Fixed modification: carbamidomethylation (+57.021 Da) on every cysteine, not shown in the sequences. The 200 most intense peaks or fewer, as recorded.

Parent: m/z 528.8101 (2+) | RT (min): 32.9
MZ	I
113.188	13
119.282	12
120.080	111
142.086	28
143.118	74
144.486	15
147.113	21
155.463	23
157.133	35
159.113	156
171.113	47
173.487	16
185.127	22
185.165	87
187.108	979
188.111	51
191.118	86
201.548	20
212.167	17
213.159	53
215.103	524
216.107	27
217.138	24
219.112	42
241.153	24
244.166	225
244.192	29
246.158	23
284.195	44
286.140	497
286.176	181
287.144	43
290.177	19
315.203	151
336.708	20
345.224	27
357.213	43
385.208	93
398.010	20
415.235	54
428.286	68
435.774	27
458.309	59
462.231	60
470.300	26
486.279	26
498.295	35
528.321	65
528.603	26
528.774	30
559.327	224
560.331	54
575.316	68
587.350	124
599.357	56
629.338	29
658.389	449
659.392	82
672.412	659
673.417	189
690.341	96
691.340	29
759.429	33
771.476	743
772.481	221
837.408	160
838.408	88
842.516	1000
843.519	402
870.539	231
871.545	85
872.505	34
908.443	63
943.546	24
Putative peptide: DVAVIMIAPK
Confidence: 99%
Calculated mass: 1055.6049 Da | Error: +0.7 ppm | Intensity explained: 71%
Peak labels: 147.11 y1 | 244.17 y2 | 315.20 y3 | 428.29 y4 | 559.33 y5 | 672.41 y6 | 336.71 y6(2+) | 771.48 y7 | 842.52 y8 | 215.10 b2 | 286.14 b3 | 385.21 b4 | 498.30 b5 | 629.34 b6 | 187.11 a2 | 357.21 a4 | 470.30 a5 | 143.12 int. VA-28 | 157.13 int. IA-28 | 171.11 int. VA | 185.13 int. IA | 185.17 int. VI-28 | 213.16 int. VI | 284.20 int. AVI | 415.24 int. AVIM | 188.11 a2+i | 216.11 b2+i | 287.14 b3+i | 560.33 y5+i | 673.42 y6+i | 772.48 y7+i | 843.52 y8+i

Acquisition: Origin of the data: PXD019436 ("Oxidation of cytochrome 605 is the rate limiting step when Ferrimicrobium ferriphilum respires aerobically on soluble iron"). The sample material stems from Ferrimicrobium acidiphilum DSM 19497. Conditions of this sample: strain: DSM 19497; material: cells. The digestion used trypsin. Fragmentation by HCD; spectra measured on Orbitrap Fusion.